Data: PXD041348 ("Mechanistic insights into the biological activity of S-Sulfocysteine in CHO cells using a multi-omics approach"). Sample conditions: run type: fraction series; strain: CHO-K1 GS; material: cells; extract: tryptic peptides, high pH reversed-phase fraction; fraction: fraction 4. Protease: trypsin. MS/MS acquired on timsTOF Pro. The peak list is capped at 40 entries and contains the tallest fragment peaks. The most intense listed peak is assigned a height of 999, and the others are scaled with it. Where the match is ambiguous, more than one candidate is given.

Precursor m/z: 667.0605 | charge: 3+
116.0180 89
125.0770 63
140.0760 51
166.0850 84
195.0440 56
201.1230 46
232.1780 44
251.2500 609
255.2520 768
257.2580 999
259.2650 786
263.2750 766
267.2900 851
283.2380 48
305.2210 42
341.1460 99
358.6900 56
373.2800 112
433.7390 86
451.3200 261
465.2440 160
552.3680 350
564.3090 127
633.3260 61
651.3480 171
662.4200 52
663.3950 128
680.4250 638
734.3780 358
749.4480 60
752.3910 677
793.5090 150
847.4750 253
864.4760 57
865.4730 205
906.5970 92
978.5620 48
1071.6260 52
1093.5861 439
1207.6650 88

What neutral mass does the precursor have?
Subtract 1.00728 from the m/z and multiply the result by 3: 1998.160 Da.

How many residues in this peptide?
It contains 12 residues.

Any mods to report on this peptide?
Yes. Mods: a TMTpro tag on the N-terminus, carbamidomethylation on C1 and a TMTpro tag on K12.

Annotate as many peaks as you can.
- 451.3200: y1 +K(+304.21)
- 552.3680: y2 +T
- 680.4250: y3 +Q
- 793.5090: y4 +I
- 906.5970: y5 +L
- 465.2440: b1 +(+304.21)-C(+57.02)
- 564.3090: b2 +V
- 651.3480: b3 +S
- 752.3910: b4 +T
- 865.4730: b5 +L
- 978.5620: b6 +L
- 1093.5861: b7 +D
- 662.4200: y3-H2O
- 663.3950: y3-NH3
- 633.3260: b3-H2O
- 734.3780: b4-H2O
- 847.4750: b5-H2O

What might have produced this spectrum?
  (+304.21)-C(+57.02)VSTLLDLIQTK(+304.21), probability 0.99

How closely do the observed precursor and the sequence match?
The expected m/z is 667.0633, making the error -4.2 ppm.

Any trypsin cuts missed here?
The peptide contains none.